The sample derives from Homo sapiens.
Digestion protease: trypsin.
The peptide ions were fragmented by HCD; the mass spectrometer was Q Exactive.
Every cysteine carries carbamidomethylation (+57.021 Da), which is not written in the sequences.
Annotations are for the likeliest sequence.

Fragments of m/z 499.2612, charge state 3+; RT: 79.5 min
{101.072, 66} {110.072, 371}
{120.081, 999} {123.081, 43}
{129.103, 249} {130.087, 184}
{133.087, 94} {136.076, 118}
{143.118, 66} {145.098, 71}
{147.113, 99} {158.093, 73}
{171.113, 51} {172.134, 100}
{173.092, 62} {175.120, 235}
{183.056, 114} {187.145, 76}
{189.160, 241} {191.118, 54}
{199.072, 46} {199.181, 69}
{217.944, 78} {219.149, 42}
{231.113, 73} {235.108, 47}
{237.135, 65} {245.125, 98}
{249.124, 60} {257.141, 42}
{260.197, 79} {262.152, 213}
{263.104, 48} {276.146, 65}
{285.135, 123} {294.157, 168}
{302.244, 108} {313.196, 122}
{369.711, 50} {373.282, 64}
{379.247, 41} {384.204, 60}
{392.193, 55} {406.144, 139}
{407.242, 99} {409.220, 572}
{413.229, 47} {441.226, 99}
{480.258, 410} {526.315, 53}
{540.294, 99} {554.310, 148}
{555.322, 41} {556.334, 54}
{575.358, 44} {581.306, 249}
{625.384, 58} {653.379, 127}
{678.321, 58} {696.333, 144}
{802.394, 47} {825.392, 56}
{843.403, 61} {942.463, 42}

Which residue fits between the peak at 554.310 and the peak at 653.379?
The gap equals 99.069 and corresponds to valine (V), which has a residue mass of 99.068.

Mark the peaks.
ion	m/z
immonium H	110.072
immonium F	120.081
a2	143.118
int TA-CO	145.098
y1-NH3	158.093
b2	171.113
int TA	173.092
y1	175.120
int FS	235.108
int VH	237.135
y2-NH3	245.125
int HF-CO	257.141
y2	262.152
int FD	263.104
int HF	285.135
int GVH	294.157
a4	379.247
int VHF	384.204
y3-NH3	392.193
b4	407.242
y3	409.220
int GVHF	441.226
y4	480.258
a5	526.315
b5	554.310
y5	581.306
a6	625.384
b6	653.379
y6-H2O	678.321
y6	696.333
y7-H2O	825.392
y7	843.403
y8	942.463

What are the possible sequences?
IGVHFVFDTAFSR, probability 99%

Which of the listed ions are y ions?
y1, y2, y3, y4, y5, y6, y7 and y8.

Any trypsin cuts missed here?
The peptide contains none.

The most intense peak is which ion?
The annotation at m/z 120.081 is immonium F, which stands for the immonium ion of phenylalanine.

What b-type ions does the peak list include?
b2, b4, b5 and b6.